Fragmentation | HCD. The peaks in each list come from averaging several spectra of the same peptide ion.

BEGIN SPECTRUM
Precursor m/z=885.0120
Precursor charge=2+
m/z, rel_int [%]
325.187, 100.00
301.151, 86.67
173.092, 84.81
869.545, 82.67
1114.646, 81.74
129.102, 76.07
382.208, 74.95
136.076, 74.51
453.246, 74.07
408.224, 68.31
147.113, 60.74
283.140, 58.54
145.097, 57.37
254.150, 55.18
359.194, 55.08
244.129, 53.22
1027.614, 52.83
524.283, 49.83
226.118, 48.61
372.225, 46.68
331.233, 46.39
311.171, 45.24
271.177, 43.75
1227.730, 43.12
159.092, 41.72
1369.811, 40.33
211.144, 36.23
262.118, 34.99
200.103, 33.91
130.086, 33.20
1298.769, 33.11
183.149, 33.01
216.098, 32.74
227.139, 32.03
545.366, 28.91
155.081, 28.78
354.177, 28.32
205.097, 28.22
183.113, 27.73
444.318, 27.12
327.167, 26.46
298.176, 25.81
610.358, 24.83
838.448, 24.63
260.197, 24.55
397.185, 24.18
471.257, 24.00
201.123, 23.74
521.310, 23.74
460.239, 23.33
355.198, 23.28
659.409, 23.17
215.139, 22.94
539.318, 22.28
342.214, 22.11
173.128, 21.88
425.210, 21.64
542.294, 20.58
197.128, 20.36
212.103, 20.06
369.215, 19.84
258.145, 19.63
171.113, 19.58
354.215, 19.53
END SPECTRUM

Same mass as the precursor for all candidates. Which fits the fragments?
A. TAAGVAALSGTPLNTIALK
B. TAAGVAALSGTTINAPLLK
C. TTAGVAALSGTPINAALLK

The answer is A. Matched b and y fragment ions: 17 for A, 13 for B and 3 for C.

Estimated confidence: 99%
Annotated peaks: 325.19 -> int. PLN, 301.15 -> b4, 173.09 -> b2, 869.55 -> y8, 1114.65 -> y11, 129.10 -> y1-H2O, 382.21 -> b5-H2O, 453.25 -> b6-H2O, 147.11 -> y1, 283.14 -> b4-H2O, 145.10 -> a2, 359.19 -> int. LSGT, 244.13 -> b3, 1027.61 -> y10, 524.28 -> b7-H2O, 226.12 -> b3-H2O, 331.23 -> y3, 1227.73 -> y12, 1369.81 -> y14, 211.14 -> int. PL, 200.10 -> int. AAG, 130.09 -> y1-NH3, 1298.77 -> y13, 183.15 -> int. PL-CO, 216.10 -> int. NT, 545.37 -> y5, 155.08 -> b2-H2O, 183.11 -> int. LS-H2O, 444.32 -> y4, 610.36 -> int. PLNTIA, 260.20 -> y2, 471.26 -> b6, 201.12 -> int. LS, 659.41 -> y6, 215.14 -> int. TI, 539.32 -> int. PLNTI, 173.13 -> int. LS-CO, 542.29 -> b7, 197.13 -> int. TI-H2O, 369.22 -> int. GTPL, 258.15 -> int. LSG, 171.11 -> int. VA